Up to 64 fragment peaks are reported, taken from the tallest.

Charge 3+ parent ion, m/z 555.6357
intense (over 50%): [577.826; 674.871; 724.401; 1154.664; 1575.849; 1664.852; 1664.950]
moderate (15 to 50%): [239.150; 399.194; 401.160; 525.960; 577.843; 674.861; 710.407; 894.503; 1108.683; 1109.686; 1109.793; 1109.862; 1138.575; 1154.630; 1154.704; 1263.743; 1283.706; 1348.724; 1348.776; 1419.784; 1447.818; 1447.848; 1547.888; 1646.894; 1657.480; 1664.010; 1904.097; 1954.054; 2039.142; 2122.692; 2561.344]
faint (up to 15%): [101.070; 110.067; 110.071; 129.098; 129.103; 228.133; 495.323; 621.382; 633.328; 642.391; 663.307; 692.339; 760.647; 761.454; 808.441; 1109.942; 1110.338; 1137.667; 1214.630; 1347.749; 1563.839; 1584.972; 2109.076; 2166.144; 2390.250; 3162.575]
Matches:
- SGVIRRLWADHGVQA - very likely, 90%
Calculated mass: 1663.8907 Da
Precursor mass error: -3.2 ppm
Cleavages seen: 4 of 14
Taxon: Homo sapiens
Explained peaks:
mz,ion
724.40,b13++
1575.85,b14
577.83,b10++
674.86,b12++
1348.72,b12
110.07,imm H
101.07,imm Q

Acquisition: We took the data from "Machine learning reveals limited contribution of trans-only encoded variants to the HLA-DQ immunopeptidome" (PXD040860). The biological source of the sample is Homo sapiens. The sample: run type: fraction series; material: HLA-homozygous B lymphoblastoid cells; medium: RPMI with 15% fetal bovine serum and sodium pyruvate; extract: HLA-DQ-bound peptides (SPVL3 antibody affinity eluate); fraction: RP-HPLC fraction 21. Protease treatment was omitted before the peptides were measured. Tandem mass spectra were obtained on TripleTOF 5600.